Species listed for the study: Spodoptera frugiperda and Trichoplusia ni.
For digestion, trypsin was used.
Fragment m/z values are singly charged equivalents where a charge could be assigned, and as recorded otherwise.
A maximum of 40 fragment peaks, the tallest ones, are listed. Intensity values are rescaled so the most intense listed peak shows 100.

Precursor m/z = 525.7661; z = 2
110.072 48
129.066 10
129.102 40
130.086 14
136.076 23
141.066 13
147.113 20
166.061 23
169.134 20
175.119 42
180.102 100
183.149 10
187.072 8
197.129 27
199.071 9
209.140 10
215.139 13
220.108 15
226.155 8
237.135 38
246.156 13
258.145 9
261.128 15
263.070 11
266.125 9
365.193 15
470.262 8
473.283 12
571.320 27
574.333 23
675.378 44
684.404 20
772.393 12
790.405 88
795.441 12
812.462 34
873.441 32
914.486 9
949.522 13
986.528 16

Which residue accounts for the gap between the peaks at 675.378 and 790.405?
For a gap of 115.027, the match is aspartate (D), with residue mass 115.027.

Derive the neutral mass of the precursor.
With 1.00728 as the proton mass, (m/z − 1.00728) × 2 = 1049.518 Da.

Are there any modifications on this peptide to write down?
Yes, it is modified: oxidation on M2.

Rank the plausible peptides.
LM[+15.9949]DTTNIAR
Certainty: near certain

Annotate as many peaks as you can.
175.119: y1+; 197.129: b2-CH4SO+; 246.156: y2+; 261.128: b2+; 473.283: y4+; 574.333: y5+; 675.378: y6+; 772.393: y7-H2O+; 790.405: y7+; 873.441: y8-CH4SO+

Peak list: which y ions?
y1, y2, y4, y5, y6 and y7.

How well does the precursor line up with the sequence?
Calculated m/z: 525.7660; error: +0.1 ppm.

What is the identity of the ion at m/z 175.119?
Identity of m/z 175.119: y1+ - the last residue (R), charge 1+.

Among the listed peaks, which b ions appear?
b2.